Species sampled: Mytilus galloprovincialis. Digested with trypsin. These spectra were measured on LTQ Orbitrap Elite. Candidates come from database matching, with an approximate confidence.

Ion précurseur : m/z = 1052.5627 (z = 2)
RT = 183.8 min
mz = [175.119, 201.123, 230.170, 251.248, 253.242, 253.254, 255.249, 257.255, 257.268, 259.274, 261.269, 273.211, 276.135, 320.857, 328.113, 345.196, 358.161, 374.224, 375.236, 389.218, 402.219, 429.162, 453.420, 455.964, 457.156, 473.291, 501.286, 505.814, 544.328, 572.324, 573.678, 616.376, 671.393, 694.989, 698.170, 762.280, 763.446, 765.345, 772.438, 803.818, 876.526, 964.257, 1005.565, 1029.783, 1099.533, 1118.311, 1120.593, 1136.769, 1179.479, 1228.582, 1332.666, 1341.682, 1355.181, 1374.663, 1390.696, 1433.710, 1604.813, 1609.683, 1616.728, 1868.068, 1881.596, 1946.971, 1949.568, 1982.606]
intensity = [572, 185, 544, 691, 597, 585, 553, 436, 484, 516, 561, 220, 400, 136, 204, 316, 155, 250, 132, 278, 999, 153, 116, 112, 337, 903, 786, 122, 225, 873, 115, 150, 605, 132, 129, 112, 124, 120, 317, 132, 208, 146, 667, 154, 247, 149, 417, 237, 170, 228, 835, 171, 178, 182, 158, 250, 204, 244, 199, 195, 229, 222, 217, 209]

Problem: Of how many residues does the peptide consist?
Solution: Length: 17 residues.

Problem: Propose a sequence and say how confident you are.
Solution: (+229.16)-DGVAVTPDDEIFQLLSR [confident, 99%]

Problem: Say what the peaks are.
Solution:
175.119	y1
375.236	y3
616.376	y5
763.446	y6
876.526	y7
1005.565	y8
1120.593	y9
1332.666	y11
1433.710	y12
345.196	b1
402.219	b2
501.286	b3
572.324	b4
671.393	b5
772.438	b6
1099.533	b9
1228.582	b10
1341.682	b11
374.224	a2
473.291	a3
544.328	a4
201.123	VT internal
276.135	FQ internal
328.113	PDD internal
358.161	DEI internal
389.218	IFQ internal
429.162	TPDD internal
457.156	PDDE internal
230.170	whole tag

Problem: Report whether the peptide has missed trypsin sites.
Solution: The peptide contains none.

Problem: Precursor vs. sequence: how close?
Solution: The calculated value is m/z 1052.5598, and the resulting error is +2.7 ppm.

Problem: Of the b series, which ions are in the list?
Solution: b1, b2, b3, b4, b5, b6, b9, b10 and b11.

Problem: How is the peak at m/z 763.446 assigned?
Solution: That peak, m/z 763.446, is y6: the last 6 residues (FQLLSR), charge 1+.